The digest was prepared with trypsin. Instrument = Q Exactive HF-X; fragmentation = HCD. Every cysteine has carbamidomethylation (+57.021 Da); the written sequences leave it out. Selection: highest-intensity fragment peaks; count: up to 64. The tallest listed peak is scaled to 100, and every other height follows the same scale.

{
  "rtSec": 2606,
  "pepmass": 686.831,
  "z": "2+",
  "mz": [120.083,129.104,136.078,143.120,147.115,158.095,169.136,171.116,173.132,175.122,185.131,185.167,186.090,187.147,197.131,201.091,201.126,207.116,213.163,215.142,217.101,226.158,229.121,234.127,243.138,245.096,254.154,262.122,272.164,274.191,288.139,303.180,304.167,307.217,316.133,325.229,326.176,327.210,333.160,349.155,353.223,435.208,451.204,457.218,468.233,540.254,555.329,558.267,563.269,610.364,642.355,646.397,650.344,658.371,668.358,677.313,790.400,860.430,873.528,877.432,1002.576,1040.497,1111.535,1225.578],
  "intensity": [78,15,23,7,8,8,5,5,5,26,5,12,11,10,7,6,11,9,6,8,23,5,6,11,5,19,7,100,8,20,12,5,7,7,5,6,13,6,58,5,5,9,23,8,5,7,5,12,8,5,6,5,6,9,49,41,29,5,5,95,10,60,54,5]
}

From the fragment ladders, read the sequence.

The neutral mass calculated from the precursor m/z 686.831 and charge 2+ is 1371.647 Da.

y ladder, read from the C-terminal end, beginning with water plus a proton (19.018):
y1 175.122: +156.104 = R
y2 304.167: +129.045 = E
y3 435.208: +131.041 = M
y4 563.269: +128.061 = Q
y5 677.313: +114.044 = N
y6 790.400: +113.087 = L/I
y7 877.432: +87.032 = S
y8 1040.497: +163.065 = Y
y9 1111.535: +71.038 = A
y10 1225.578: +114.043 = N
Mass difference, last y ion to MH+: 147.08 = F

For the b series, read from the N-terminus and start from a proton (1.007):
b2 262.122: +261.115 = tentatively F + N, order unknown
b3 333.160: +71.038 = A

Spectrum assigned to FNAYSINQMER (calc. 1371.624 Da). Telling L from I takes more than these masses.

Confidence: 0.99
Identified fragments:
b2	262.122
y7	877.432
immonium F	120.083
y8	1040.497
b3	333.160
y9	1111.535
y5	677.313
y6	790.400
y1	175.122
immonium Y	136.078
b2-NH3	245.096
SI internal	201.126
NA internal	186.090
a2	234.127
y3	435.208
y4	563.269
y1-NH3	158.095
y2	304.167
y10	1225.578
NAY internal	349.155
SI-CO internal	173.132
b3-NH3	316.133